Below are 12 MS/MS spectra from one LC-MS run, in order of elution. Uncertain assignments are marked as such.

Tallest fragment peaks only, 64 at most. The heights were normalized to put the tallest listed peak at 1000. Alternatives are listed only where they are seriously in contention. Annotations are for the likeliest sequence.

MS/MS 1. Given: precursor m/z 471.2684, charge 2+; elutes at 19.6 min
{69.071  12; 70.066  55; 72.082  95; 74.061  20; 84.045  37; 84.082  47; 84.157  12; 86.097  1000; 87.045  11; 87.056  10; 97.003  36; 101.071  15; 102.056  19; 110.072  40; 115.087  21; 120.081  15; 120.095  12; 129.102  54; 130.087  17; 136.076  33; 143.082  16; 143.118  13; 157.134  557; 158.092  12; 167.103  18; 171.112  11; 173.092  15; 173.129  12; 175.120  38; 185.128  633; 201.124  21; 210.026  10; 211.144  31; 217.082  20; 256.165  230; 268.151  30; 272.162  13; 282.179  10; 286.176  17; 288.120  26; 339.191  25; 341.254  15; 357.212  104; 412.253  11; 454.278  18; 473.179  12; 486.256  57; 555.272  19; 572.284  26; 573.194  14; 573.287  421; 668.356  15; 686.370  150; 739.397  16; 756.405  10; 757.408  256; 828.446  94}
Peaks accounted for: imm T 74.061; imm E-H2O 84.045; imm L/I 86.097; imm E 102.056; internal AA-CO 115.087; internal AA 143.082; a2 157.134; internal AT 173.092; internal IS-CO 173.129; b2 185.128; internal IS 201.124; internal SE 217.082; b3 256.165; internal AIS 272.162; y2 286.176; internal SEA 288.120; y3 357.212; y4 486.256; y5-H2O 555.272; y5 573.287; y6-H2O 668.356; y6 686.370; b8-H2O 739.397; b8 757.408; y8 828.446
Proposed sequence: LAAISEATR[Label:13C(6)15N(4)] (confidence 99%)
Formula: C33[13C]6H70N8[15N]4O14
Error: +0.6 ppm
Protein: Plectin (Plec, Q9QXS1)
Species: Mus musculus
Neutral mass: 940.522 Da

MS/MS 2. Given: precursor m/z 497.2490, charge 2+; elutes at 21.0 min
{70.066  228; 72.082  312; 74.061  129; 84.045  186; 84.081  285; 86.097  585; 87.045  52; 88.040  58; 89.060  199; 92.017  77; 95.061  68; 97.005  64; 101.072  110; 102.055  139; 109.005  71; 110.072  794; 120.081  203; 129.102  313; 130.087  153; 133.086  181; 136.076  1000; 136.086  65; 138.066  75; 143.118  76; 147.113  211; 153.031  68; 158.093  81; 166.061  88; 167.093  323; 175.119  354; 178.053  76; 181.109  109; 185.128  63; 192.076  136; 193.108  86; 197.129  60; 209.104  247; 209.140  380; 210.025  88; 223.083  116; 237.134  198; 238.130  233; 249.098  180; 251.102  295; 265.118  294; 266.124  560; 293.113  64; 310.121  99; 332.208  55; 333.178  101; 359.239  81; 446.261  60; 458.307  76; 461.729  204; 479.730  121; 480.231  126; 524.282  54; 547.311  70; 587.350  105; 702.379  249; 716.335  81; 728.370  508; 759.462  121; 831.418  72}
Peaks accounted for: imm T 74.061; imm H 110.072; imm F 120.081; y1-NH3 158.093; y1 175.119; a2 238.130; b2 266.124; y7(2+) 461.729; y4 524.282; y6 728.370
Proposed sequence: AH[Carbamidomethyl]GFTFTR (confidence 65%) or something else (confidence 35%)
Neutral mass: 992.483 Da

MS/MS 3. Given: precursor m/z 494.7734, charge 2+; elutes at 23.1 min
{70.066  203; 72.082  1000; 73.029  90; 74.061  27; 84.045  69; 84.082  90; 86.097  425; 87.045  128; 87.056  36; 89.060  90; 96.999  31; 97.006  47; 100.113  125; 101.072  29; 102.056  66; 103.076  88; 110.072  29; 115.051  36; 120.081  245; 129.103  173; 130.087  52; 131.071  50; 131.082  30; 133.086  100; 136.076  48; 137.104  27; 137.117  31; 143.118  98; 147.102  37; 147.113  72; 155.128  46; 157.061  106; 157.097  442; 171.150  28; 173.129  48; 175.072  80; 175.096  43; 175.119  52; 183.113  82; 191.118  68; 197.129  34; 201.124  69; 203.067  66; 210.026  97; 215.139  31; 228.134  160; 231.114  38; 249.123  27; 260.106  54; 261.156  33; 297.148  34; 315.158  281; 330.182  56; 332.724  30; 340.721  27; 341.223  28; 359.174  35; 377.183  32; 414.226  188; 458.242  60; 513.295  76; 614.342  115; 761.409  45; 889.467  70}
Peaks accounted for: imm V 72.082; imm T 74.061; imm F 120.081; a2 129.103; y1-H2O 137.117; y1 155.128; b2 157.097; internal TV-CO 173.129; internal TV-H2O 183.113; internal TV 201.124; b3 228.134; internal FT-H2O 231.114; internal FT 249.123; internal VC[Carbamidomethyl] 260.106; y2-H2O 297.148; y2 315.158; internal VVC[Carbamidomethyl] 359.174; internal GAFT 377.183; y3 414.226; b5-H2O 458.242; y4 513.295; y5 614.342; y6 761.409; y8 889.467
Proposed sequence: VGAFTVVC[Carbamidomethyl]K[Label:13C(6)15N(2)] (confidence 99%)
Formula: C38[13C]6H73N9[15N]2O12S
Error: +2.0 ppm
Protein: Aspartate aminotransferase, mitochondrial (Got2, P05202)
Species: Mus musculus
Neutral mass: 987.532 Da

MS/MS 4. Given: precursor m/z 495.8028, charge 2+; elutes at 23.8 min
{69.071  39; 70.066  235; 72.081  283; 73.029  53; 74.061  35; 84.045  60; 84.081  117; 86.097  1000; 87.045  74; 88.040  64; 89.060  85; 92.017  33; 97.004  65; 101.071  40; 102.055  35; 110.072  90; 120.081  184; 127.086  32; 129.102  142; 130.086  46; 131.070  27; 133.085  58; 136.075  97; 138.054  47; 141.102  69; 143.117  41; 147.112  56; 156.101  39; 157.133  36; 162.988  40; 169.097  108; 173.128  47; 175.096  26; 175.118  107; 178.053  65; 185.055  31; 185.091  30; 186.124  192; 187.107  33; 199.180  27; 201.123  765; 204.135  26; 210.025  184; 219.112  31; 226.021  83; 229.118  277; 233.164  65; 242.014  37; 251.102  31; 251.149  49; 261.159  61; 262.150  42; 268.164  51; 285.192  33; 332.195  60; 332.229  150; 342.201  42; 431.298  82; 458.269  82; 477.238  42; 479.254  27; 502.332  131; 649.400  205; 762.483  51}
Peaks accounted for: imm V 72.081; imm K-NH3 84.081; imm L/I 86.097; a1 88.040; imm F 120.081; y1-H2O 129.102; y1-NH3 130.086; y1 147.112; a2 201.123; internal FA 219.112; b2 229.118; internal IF-CO 233.164; internal IF 261.159; internal VK[Carbamidomethyl] 285.192; internal IFA 332.195; y2 332.229; b3 342.201; y3 431.298; y4 502.332; y5 649.400; y6 762.483
Proposed sequence: DIIFAVK[Carbamidomethyl]K (confidence 75%) or something else (confidence 25%)
Neutral mass: 989.591 Da

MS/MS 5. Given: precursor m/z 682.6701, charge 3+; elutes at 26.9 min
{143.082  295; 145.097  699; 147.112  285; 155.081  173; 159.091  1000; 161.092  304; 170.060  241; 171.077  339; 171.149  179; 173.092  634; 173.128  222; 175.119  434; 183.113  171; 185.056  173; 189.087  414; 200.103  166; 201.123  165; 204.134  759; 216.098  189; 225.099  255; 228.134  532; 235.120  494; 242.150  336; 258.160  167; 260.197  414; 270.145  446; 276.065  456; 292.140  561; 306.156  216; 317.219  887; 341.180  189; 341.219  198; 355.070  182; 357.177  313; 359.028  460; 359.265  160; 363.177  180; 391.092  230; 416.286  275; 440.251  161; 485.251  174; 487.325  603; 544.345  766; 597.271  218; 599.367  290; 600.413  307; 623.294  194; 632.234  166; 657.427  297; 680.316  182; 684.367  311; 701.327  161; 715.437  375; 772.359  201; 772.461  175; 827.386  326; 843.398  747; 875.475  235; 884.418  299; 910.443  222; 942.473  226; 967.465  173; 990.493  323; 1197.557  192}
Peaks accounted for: none made
Proposed sequence: no peptide assigned
Neutral mass: 2044.988 Da

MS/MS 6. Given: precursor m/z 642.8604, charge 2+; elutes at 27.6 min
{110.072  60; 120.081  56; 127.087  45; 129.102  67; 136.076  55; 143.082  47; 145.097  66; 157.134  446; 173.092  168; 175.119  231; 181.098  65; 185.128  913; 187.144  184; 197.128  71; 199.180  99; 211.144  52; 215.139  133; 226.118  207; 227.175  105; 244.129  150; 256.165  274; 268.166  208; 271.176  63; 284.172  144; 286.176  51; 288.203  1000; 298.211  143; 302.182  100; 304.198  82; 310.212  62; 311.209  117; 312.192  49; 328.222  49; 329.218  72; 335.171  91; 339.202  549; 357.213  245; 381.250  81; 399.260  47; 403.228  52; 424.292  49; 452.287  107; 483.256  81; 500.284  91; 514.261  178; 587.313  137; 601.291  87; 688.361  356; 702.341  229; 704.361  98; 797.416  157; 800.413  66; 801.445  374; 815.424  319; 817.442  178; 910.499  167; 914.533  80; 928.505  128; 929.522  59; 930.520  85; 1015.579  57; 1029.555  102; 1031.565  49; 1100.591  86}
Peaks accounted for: none made
Proposed sequence: not identified
Neutral mass: 1283.706 Da

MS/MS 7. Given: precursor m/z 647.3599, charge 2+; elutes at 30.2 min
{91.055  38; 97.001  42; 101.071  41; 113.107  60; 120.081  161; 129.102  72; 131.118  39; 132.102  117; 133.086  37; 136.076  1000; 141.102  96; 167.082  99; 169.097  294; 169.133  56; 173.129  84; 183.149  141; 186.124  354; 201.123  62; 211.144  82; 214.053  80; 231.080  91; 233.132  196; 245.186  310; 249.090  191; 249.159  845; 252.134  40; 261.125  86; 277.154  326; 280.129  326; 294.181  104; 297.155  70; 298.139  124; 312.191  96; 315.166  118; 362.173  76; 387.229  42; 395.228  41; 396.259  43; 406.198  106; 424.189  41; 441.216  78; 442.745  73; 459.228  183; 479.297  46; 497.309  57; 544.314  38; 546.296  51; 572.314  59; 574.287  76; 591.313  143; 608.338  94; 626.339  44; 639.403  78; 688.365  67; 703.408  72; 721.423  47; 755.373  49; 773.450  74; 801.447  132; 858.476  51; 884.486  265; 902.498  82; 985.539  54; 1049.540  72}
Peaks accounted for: y1 132.102; imm Y 136.076; internal PI-CO 183.149; internal PI 211.144; internal TM[Oxidation]-H2O 231.080; internal M[Oxidation]L-CO 233.132; y2 245.186; internal TM[Oxidation] 249.090; a2 249.159; internal M[Oxidation]L 261.125; b2 277.154; internal PIT-H2O 294.181; internal EK[Carbamidomethyl]-H2O 297.155; internal PIT 312.191; internal EK[Carbamidomethyl] 315.166; internal ITM[Oxidation] 362.173; internal K[Carbamidomethyl]PI 396.259; b3 406.198; b7-H2O(2+) 442.745; internal PITM[Oxidation] 459.228; internal K[Carbamidomethyl]PIT 497.309; internal PITM[Oxidation]L 572.314; b4-NH3 574.287; b4 591.313; y6-CH4SO 639.403; b5 688.365; y6 703.408; b6 801.447; b7-H2O 884.486; b7 902.498; b8-CH4SO 985.539; b8 1049.540
Proposed sequence: YLEK[Carbamidomethyl]PITM[Oxidation]LL (confidence 65%) or YLE[Carbamidomethyl]KPITM[Oxidation]LL (confidence 10%) or something else (confidence 25%)
Localization is not certain.
Neutral mass: 1292.705 Da

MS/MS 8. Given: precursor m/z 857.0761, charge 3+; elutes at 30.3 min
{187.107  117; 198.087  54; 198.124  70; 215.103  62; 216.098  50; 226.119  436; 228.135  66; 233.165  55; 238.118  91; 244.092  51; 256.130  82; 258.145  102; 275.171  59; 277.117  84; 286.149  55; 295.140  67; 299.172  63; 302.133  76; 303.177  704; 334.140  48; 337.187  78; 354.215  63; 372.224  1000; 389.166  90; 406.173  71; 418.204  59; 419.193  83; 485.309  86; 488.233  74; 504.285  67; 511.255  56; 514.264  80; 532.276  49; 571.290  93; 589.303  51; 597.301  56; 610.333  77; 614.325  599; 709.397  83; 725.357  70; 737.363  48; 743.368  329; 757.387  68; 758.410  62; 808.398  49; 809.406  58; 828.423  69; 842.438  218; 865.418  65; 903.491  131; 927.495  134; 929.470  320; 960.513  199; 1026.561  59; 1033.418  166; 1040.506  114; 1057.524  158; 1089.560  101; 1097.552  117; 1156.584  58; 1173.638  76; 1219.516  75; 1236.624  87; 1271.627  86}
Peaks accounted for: internal PGT-H2O 238.118; internal AGD 244.092; internal PGT 256.130; y2-NH3 258.145; y2 275.171; internal FEG 334.140; y3-H2O 354.215; y3 372.224; internal PGTY 419.193; y4 485.309; b5 514.264; internal PGTYI 532.276; b6-CH4SO 597.301; b8-CH4SO 725.357; y8 903.491; y9 960.513; b10 1033.418; y10 1089.560; b11 1219.516; y11 1236.624
Proposed sequence: NGDKVM[Oxidation]AGDEWLFEGPGTYIPQK picked at isotope +1 (confidence 90%)
Formula: C115H170N28O37S
Protein: Major vault protein (Mvp, Q9EQK5)
Species: Mus musculus
Neutral mass: 2568.206 Da (M+1 peak)

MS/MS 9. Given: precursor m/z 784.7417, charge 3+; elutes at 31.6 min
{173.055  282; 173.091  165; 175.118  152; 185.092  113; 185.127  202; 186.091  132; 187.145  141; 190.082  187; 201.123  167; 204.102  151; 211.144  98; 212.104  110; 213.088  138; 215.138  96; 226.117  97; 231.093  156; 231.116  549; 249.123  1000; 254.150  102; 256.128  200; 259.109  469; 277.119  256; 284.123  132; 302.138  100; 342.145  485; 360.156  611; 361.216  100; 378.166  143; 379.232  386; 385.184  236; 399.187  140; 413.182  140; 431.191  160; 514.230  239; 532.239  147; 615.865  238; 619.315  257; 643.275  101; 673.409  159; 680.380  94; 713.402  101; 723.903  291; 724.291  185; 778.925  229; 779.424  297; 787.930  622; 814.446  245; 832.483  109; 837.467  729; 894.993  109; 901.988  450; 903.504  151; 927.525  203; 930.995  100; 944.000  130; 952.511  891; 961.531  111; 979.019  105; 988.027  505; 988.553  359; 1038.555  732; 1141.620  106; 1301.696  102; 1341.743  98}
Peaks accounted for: internal TA 173.091; y1 185.127; internal LT-CO 187.145; internal LT 215.138; a2 249.123; b2-H2O 259.109; b2 277.119; b3-H2O 360.156; b3 378.166; y3 379.232; b4-H2O 431.191; b5-H2O 532.239; y10(2+) 615.865; y11(2+) 680.380; y12(2+) 723.903; y13-H2O(2+) 778.925; y13-NH3(2+) 779.424; y13(2+) 787.930; y14(2+) 837.467; y15(2+) 901.988; y16-NH3(2+) 944.000; y16(2+) 952.511; y17-H2O(2+) 979.019; y17(2+) 988.027; y18(2+) 1038.555; y11-H2O 1341.743
Proposed sequence: EFTATEVQSETALLTWR[Label:13C(6)15N(4)]PPR[Label:13C(6)15N(4)] (confidence 99%)
Formula: C92[13C]12H162N20[15N]8O33
Error: +0.3 ppm
Protein: Tenascin (Tnc, Q80YX1)
Species: Mus musculus
Neutral mass: 2351.203 Da

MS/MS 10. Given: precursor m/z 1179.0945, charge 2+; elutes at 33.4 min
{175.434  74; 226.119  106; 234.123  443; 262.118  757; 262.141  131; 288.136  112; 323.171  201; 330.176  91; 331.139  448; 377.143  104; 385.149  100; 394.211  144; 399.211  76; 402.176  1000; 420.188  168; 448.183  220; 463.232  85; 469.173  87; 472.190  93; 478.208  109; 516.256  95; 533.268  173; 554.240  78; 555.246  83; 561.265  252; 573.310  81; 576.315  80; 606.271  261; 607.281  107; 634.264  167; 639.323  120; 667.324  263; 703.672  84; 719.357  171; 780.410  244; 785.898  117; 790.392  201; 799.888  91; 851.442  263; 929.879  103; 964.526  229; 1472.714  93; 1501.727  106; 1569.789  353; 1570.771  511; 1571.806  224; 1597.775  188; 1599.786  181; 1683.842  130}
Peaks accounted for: none made
Proposed sequence: not identified
Neutral mass: 2356.174 Da

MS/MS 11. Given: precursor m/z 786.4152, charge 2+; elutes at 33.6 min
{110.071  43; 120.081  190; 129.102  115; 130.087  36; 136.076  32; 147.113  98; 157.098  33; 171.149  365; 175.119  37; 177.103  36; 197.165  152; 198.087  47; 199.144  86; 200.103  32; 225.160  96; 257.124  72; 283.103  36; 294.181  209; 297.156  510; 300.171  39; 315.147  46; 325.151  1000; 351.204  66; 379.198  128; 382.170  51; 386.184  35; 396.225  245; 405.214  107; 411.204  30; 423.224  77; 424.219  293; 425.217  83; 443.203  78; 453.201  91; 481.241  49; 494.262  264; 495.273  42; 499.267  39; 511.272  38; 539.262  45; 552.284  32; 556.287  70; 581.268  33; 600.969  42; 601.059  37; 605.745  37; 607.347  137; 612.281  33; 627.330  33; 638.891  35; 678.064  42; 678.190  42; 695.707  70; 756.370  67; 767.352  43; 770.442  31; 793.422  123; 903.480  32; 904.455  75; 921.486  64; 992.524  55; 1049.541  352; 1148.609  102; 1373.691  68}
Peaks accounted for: y4-NH3 539.262; y4 556.287; y7-H2O 903.480; y7-NH3 904.455; y7 921.486; y8 1049.541; y9 1148.609
Proposed sequence: R[Label:13C(6)15N(4)]QEVQAQR[Label:13C(6)15N(4)]EIER[Label:13C(6)15N(4)] (confidence 40%) or something else (confidence 60%)
Neutral mass: 1570.816 Da

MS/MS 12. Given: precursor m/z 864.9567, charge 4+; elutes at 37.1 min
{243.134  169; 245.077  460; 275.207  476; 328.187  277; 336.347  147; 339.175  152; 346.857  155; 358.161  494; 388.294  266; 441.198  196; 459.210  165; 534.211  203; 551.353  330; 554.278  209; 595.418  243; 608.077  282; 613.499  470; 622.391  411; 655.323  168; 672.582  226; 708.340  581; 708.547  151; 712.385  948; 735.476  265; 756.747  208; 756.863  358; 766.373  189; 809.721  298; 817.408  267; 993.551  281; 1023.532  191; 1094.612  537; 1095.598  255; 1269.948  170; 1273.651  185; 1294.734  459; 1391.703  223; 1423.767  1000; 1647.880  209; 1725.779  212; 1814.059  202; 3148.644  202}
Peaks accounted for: b2 245.077; b3 358.161; b4-H2O 441.198; b4 459.210; y5 622.391; y6 735.476; b11 1273.651
Proposed sequence: EDLTQEPLPHLPSSGTSGILAPAPEPSISR[Label:13C(6)15N(4)]LTK[Label:13C(6)15N(2)] (confidence 60%) or something else (confidence 40%)
Neutral mass: 3455.798 Da

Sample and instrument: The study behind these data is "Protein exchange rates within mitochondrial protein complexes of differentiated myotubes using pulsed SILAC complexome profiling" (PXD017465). Material from Mus musculus was analysed. Experimental condition: strain: C2C12; material: differentiated myotubes, mitochondrial fraction; treatment: pulsed SILAC heavy arginine and lysine; time: 7 hours labelling. Cleavage enzyme: trypsin. Tandem mass spectra were obtained on Q Exactive by means of HCD fragmentation.